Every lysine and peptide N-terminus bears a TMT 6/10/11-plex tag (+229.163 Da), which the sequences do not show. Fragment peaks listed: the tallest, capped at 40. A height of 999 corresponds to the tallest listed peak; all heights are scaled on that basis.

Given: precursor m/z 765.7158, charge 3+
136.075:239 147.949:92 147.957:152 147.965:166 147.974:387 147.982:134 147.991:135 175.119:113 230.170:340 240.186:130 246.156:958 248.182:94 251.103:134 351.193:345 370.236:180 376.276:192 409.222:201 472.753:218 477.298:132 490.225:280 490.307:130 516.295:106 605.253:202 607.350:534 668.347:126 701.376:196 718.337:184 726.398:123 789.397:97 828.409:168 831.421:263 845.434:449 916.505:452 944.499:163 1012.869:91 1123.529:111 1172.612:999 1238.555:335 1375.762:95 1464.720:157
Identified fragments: Y immonium (136.075), y1 (175.119), cleaved tag (230.170), y2 (246.156), b4²⁺ (351.193), b7²⁺ (472.753), y4 (490.225), y5 (605.253), b10²⁺ (668.347), b4 (701.376), y6 (718.337), b6-NH3 (828.409), y7 (831.421), b6 (845.434), a7 (916.505), b7 (944.499), y9 (1123.529), b9 (1172.612), y10 (1238.555), b11 (1464.720)
Candidate sequences:
1) RAEDGSVIDYELIDQ[+0.9840]DAR | near certain, 98%
Modified residues: deamidation on Q15; Calculated monoisotopic mass: 2294.1229 Da; Error: +1.2 ppm; Intensity explained: 66%; Bond coverage: 12 of 17; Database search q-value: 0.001; Measured neutral mass: 2294.126 Da; Residues whose order the peaks leave open: R1-D4, G5-S6, Q15-D16

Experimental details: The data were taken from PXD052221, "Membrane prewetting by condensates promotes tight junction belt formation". In terms of species, the sample is from Canis lupus familiaris. The digestion used trypsin. The instrument in this experiment was Orbitrap Fusion Lumos.